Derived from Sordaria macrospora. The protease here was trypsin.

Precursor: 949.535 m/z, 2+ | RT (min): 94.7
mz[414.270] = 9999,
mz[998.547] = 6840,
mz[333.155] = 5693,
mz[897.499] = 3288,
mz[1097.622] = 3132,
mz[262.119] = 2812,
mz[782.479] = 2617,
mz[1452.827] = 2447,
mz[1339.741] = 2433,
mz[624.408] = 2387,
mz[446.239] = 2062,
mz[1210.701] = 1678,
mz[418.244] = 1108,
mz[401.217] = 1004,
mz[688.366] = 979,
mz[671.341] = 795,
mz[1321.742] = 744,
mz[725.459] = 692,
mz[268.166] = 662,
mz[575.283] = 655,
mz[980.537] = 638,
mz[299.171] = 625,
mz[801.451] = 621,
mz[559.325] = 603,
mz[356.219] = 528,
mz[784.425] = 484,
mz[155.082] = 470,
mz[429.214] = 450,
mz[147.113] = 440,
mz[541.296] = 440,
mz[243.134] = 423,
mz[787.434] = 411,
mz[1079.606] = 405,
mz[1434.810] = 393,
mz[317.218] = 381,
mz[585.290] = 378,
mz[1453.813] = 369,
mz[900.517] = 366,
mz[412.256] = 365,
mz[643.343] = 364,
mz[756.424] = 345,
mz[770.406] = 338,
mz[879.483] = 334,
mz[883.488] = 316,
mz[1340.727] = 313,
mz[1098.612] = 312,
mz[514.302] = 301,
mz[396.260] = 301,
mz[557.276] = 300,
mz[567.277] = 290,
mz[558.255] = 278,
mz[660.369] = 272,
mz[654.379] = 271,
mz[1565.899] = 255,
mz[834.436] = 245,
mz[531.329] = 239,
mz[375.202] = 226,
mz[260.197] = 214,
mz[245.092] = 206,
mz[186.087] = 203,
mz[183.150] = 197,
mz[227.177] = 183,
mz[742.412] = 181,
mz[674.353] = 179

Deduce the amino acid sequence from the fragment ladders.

Precursor m/z 949.535, charge 2+, neutral mass 1897.055 Da.

y ladder as read from the C-terminus, with water plus a proton (19.018) as the base:
y1 147.113: +128.095 = K
y2 260.197: +113.084 = L/I
y3 317.218: +57.021 = G
y4 414.270: +97.052 = P
y6 624.408: +210.138 = a gap that may be L/I + P (this step gives no order)
y7 725.459: +101.051 = T
y8 782.479: +57.020 = G
y9 897.499: +115.020 = perhaps D
y10 998.547: +101.048 = T
y11 1097.622: +99.075 = V
y12 1210.701: +113.079 = L/I
y13 1339.741: +129.040 = E
y14 1452.827: +113.086 = L/I
y15 1565.899: +113.072 = L/I
Gap between the last y ion and the whole peptide (MH+): 332.16 = a gap that this step does not resolve

The b-ion series, read from the N-terminus, with a start of 1.007 (one proton):
b2 262.119: +261.112 = a gap that may be F + N (this step gives no order)
b3 333.155: +71.036 = A
b4 446.239: +113.084 = L/I
b5 559.325: +113.086 = L/I
b6 688.366: +129.041 = E
b7 801.451: +113.085 = L/I
b8 900.517: +99.066 = V

Together the steps give [261.112]ALLELVT[115.020]GT[210.138]PGLK, with each open stretch written as its mass. L is written for L/I.

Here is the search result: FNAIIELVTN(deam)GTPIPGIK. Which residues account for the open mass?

261.112 = FN (calculated 261.111)
115.020 = N(deam) (calculated 115.027)
210.138 = PI (calculated 210.137)
The whole peptide comes to 1897.056 Da, against 1897.055 measured.

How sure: very high, 99%
Fragment annotation: 147.113 -> y1, 155.082 -> PG internal, 186.087 -> NA internal, 227.177 -> II internal, 243.134 -> IE internal, 245.092 -> b2-NH3, 260.197 -> y2, 262.119 -> b2, 268.166 -> IPG internal, 299.171 -> NAI internal, 317.218 -> y3, 333.155 -> b3, 356.219 -> IIE internal, 396.260 -> y4-H2O, 412.256 -> NAII internal, 414.270 -> y4, 418.244 -> a4, 429.214 -> b4-NH3, 446.239 -> b4, 531.329 -> a5, 559.325 -> b5, 624.408 -> y6, 660.369 -> a6, 671.341 -> b6-NH3, 688.366 -> b6, 725.459 -> y7, 782.479 -> y8, 784.425 -> b7-NH3, 801.451 -> b7, 879.483 -> y9-H2O, 883.488 -> b8-NH3, 897.499 -> y9, 900.517 -> b8, 980.537 -> y10-H2O, 998.547 -> y10, 1079.606 -> y11-H2O, 1097.622 -> y11, 1210.701 -> y12, 1321.742 -> y13-H2O, 1339.741 -> y13, 1434.810 -> y14-H2O, 1452.827 -> y14, 1565.899 -> y15